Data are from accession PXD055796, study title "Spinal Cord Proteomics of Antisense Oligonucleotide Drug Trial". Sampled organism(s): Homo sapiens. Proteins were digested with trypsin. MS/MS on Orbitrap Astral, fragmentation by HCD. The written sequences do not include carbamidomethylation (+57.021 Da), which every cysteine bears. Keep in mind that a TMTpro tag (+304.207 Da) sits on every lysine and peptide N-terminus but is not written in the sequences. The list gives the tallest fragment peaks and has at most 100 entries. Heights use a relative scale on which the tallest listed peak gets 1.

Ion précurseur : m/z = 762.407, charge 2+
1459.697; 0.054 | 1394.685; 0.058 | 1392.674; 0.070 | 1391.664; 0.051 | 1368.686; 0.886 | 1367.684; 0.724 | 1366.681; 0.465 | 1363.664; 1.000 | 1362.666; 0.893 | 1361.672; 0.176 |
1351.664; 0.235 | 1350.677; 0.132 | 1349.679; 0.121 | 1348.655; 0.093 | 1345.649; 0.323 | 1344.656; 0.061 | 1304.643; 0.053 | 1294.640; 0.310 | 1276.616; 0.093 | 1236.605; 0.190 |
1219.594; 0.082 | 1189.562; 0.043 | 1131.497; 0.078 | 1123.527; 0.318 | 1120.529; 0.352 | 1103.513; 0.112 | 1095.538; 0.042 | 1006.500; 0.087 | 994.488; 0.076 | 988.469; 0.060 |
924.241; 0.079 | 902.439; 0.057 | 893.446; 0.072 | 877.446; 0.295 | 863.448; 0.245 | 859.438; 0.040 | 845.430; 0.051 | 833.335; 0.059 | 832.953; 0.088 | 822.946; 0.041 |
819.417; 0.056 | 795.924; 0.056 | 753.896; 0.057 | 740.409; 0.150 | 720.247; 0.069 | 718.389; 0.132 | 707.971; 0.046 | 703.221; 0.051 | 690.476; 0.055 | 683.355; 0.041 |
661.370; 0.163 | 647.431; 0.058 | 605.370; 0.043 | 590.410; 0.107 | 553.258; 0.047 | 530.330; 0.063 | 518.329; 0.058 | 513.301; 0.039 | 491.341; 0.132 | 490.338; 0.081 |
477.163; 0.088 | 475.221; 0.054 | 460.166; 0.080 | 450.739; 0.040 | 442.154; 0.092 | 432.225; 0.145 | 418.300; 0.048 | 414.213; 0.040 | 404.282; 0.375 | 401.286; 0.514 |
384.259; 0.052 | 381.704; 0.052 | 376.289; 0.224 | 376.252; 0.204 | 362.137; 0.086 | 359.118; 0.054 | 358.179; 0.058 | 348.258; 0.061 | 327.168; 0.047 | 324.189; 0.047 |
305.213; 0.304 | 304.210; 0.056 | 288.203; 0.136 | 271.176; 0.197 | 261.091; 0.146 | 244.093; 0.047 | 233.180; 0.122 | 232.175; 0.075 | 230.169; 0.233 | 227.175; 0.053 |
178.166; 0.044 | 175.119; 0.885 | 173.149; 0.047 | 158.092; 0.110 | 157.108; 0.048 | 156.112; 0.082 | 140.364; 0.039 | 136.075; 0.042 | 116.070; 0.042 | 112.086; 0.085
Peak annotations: y1 +R = 175.119, y2 +I = 288.203, y3 +L = 401.286, y4 +E = 530.330, y5 +M = 661.370, y7 +DT = 877.446, y8 +E = 1006.500, y9 +N = 1120.529, b1 +V = 404.282, b2 +N = 518.329, b5 +EDT = 863.448, b6 +M = 994.488, b7 +E = 1123.527, b8 +L = 1236.605, b9 +I = 1349.679, y1-18 = 157.108, y1-17 = 158.092, y2-17 = 271.176, y3-17 = 384.259, y4-17 = 513.301, y7-18 = 859.438, y8-18 = 988.469, y9-17 = 1103.513, b5-18 = 845.430, b8-17 = 1219.594, a1 = 376.289, a2 = 490.338, a7 = 1095.538, precursor-17(2+) = 753.896, internal NED = 359.118, internal TME = 362.137, internal NEDT = 460.166, internal TMEL = 475.221, internal EDTM = 477.163, immonium R-17 = 112.086, whole tag = 305.213, b9 13C = 1350.677
Candidate: VNEDTMELIR - moderate, 65%; VNEDTMELLR - very weak, 30%